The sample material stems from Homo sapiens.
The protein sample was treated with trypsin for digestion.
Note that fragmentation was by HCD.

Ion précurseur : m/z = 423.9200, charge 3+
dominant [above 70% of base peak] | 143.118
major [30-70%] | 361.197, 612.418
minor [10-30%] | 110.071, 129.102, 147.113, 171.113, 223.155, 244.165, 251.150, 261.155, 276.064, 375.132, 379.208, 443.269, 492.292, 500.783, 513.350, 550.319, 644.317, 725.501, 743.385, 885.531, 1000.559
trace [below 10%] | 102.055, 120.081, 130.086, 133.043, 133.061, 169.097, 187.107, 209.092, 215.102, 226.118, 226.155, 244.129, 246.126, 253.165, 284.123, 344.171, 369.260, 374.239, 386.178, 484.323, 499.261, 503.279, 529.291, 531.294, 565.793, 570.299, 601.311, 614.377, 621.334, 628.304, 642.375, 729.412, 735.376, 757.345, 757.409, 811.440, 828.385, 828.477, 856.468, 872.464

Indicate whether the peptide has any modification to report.
Yes. Present: carbamidomethylation on C5.

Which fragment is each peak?
147.113 y_1 +K; 244.165 y_2 +P; 513.350 y_4 +RI; 612.418 y_5 +V; 725.501 y_6 +I; 885.531 y_7 +C[Carbamidomethyl]; 443.269 y_7^2+; 1000.559 y_8 +D; 500.783 y_8^2+; 550.319 y_9^2+ +V; 171.113 b_2 +GI; 129.102 y_1-H2O; 130.086 y_1-NH3; 226.155 y_2-H2O; 143.118 a_2; 187.107 int. VD-CO; 215.102 int. VD; 276.064 int. DC[Carbamidomethyl]; 369.260 int. IVR; 375.132 int. VDC[Carbamidomethyl]; 529.291 int. C[Carbamidomethyl]IVR; 133.043 imm(C(cam))

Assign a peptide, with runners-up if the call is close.
GIVDC[Carbamidomethyl]IVRIPK (0.90)

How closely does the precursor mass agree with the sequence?
The m/z should be 423.9164 in theory, so the error is +8.4 ppm.

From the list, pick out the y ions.
y1, y2, y4, y5, y6, y7, y8 and y9.

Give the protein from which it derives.
ADP/ATP translocase 3 (SLC25A6, P12236), residues 53 to 63.

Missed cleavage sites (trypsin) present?
Cleavage did not occur after R8; the total is 1.